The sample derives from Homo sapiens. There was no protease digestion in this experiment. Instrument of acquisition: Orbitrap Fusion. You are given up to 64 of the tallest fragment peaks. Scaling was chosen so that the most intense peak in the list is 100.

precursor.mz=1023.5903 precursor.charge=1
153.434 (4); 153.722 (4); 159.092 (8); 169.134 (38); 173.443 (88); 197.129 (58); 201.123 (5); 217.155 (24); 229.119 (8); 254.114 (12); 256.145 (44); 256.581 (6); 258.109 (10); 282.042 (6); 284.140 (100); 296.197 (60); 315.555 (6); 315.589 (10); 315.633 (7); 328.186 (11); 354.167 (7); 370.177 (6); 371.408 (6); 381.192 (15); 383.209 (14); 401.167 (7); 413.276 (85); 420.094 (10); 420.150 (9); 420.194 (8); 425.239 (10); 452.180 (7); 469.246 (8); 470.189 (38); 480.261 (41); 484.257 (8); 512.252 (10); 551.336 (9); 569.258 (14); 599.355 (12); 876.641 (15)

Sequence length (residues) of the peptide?
Peptide length = 9 residues.

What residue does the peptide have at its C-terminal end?
That is valine (V).

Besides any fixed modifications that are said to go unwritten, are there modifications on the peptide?
No, none.

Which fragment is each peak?
imm W 159.092
a2 201.123
y2 217.155
b2 229.119
b3 328.186
y4 413.276
b4 425.239
y5 599.355

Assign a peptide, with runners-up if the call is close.
  VEVPWPVVV - 0.99